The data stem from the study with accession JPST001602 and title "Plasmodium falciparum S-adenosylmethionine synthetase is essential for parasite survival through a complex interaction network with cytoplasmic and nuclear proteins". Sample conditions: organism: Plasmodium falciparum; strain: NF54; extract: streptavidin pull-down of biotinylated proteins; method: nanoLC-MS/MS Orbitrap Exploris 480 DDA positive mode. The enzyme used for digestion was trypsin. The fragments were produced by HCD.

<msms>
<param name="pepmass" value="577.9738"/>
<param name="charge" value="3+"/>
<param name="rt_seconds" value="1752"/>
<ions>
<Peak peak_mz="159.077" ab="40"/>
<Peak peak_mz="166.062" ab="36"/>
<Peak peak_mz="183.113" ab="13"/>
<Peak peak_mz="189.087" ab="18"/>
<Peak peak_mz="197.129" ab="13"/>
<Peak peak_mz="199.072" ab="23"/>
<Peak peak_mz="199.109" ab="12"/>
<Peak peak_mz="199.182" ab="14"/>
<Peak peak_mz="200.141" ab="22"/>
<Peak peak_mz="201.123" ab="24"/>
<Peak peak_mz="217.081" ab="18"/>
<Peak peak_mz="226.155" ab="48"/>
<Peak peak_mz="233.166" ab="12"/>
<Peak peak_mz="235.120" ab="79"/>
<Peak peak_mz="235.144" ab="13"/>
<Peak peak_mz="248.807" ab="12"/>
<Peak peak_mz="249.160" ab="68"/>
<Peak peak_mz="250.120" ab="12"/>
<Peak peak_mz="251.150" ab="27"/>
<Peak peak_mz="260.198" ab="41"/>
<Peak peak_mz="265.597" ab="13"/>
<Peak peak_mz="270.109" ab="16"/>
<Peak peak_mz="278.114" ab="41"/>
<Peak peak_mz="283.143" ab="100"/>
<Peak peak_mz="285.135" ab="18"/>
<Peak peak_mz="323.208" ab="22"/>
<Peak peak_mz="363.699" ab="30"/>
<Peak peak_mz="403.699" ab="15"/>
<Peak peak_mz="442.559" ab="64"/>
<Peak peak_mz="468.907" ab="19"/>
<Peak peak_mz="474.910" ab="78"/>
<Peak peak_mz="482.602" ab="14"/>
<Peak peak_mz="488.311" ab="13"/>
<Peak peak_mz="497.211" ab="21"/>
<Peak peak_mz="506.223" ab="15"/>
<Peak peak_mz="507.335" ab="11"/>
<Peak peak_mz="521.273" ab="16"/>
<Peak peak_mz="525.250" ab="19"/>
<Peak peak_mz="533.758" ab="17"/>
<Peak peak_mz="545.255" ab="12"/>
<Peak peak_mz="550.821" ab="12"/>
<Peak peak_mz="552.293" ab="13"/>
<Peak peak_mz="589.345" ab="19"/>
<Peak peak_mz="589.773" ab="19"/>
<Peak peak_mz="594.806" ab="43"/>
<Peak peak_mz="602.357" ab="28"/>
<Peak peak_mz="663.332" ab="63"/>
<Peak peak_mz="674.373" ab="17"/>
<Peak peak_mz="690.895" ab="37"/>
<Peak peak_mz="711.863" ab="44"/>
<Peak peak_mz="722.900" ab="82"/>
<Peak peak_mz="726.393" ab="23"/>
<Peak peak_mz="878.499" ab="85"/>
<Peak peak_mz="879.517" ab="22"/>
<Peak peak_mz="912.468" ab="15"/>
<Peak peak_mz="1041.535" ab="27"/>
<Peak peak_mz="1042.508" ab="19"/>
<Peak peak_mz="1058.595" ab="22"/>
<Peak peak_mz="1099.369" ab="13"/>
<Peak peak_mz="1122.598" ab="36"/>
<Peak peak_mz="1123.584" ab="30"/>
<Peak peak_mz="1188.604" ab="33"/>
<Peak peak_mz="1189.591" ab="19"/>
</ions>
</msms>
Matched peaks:
260.198,y2
488.311,y4
1122.598,y9
674.373,y11++
722.900,y12++
159.077,b2
1058.595,y9-CH4SO
270.109,b3-H2O
Proposed peptide: ASEPPKPLNYM[Oxidation]DILK, 90%
Calculated mass: 1730.8913 Da | Error: +4.8 ppm | Share of listed intensity explained: 15% | Neutral mass: 1730.900 Da | Stretches of unproven order: A1-S2, P5-K6, P7-M11, D12-I13, L14-K15